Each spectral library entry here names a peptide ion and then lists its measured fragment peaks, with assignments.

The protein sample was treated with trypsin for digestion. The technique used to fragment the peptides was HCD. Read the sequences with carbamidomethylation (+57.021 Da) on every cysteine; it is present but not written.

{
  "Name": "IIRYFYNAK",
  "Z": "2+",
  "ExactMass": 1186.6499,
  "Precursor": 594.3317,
  "mz": [129.102,130.086,136.075,147.112,169.097,176.107,186.088,199.180,200.140,218.150,221.128,315.165,332.192,333.210,383.277,414.742,463.255,469.258,469.760,495.256,537.782,585.820,665.416,670.354,693.404,744.340,828.473,841.457,856.471,873.501,938.515,942.522,944.453,962.497,970.514,972.532,1013.550,1041.553,1059.575,1060.556],
  "ab": [1.000,0.655,0.401,0.793,0.118,0.191,0.104,0.232,0.101,0.533,0.223,0.122,0.201,0.091,0.149,0.217,0.096,0.113,0.328,0.112,0.102,0.224,0.106,0.142,0.441,0.091,0.309,0.093,0.663,0.131,0.236,0.190,0.121,0.100,0.773,0.140,0.516,0.310,0.129,0.108],
  "label": ["y1-18","y1-17","immonium Y","y1","","","internal NA","a2","y2-18","y2","","y3-17","y3","","b3","","","","","y4","","precursor-17^2","a5","","b5","","a6","","b6","","","a7","y7-17","","b7","","a8","b8","",""]
}
P(correct): 99%

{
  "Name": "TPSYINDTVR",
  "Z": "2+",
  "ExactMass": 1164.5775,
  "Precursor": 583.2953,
  "mz": [129.066,129.102,130.086,136.076,149.369,171.113,171.151,175.119,199.107,223.107,247.109,277.089,279.079,288.203,307.074,366.186,375.238,425.261,436.116,512.293,542.236,551.244,604.306,666.370,717.388,745.382,754.117,880.450,908.457,950.464,967.485,1196.925],
  "ab": [0.213,0.310,0.182,0.445,0.202,0.318,0.160,0.833,0.392,0.210,0.203,0.221,0.596,0.283,0.254,0.212,0.281,0.368,0.302,0.612,0.277,0.751,0.340,0.388,0.556,0.335,0.206,0.407,0.244,0.243,1.000,0.263],
  "label": ["","","","immonium Y","","a2","","y1","b2","","","","","","","","y3","","","","","","y5","","y6","","","y7","","y8-17","y8",""]
}
P(correct): 99%

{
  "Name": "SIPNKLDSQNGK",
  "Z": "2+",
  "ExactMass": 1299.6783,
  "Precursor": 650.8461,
  "mz": [147.113,166.229,173.128,204.134,212.103,217.081,222.489,237.134,258.915,318.179,350.218,453.282,502.262,533.269,533.763,541.779,542.283,550.788,568.309,642.363,648.292,761.370,868.408,889.478,986.491,1003.518,1100.561,1196.992],
  "ab": [0.141,0.062,0.833,0.120,0.231,0.078,0.065,0.079,0.063,0.122,0.091,0.095,0.195,0.271,0.101,0.070,0.291,1.000,0.081,0.118,0.331,0.322,0.075,0.165,0.089,0.182,0.369,0.140],
  "label": ["y1","","a2","y2","internal PN","","","","","y3","","internal IPNK","y9^2","y5","","y10-18^2","y10-17^2","y10^2","internal PNKLD","","y6","y7","","y8","y9-17","y9","y10",""]
}
P(correct): 99%